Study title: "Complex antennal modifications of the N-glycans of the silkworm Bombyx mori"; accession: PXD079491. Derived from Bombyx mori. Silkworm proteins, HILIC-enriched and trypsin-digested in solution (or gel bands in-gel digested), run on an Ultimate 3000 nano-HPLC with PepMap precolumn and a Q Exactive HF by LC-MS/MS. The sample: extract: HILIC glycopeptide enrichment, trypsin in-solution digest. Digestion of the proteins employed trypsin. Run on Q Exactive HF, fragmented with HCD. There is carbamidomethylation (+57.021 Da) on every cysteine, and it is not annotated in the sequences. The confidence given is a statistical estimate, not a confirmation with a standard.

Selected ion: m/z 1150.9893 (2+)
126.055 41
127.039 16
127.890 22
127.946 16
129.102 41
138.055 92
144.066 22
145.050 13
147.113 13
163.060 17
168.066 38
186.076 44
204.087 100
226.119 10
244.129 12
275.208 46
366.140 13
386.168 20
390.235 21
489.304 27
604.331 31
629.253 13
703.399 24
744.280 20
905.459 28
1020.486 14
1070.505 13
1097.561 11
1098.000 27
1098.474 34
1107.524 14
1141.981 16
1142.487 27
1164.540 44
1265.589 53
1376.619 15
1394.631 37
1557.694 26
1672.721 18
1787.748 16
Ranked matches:
1. VGNDQDDYETGSDSDVDVDKK (99%)
Formula: C92H141N25O44; Mass error: +3.3 ppm; Intensity explained: 52%; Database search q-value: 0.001; Protein: LEM domain-containing protein (101739908, A0A8R2LXJ7); Protein positions: 147-167; Observed mass: 2299.964 Da
Fragment assignments: 129.102 (a2); 147.113 (y1); 244.129 (int. DK); 275.208 (y2); 386.168 (b4); 390.235 (y3); 489.304 (y4); 604.331 (y5); 629.253 (b6); 703.399 (y6); 744.280 (b7); 905.459 (y8); 1020.486 (y9); 1107.524 (y10); 1141.981 (parent-H2O++); 1142.487 (parent-H2O++ 13C); 1164.540 (y11); 1265.589 (y12); 1376.619 (y13-H2O); 1394.631 (y13); 1557.694 (y14); 1672.721 (y15); 1787.748 (y16)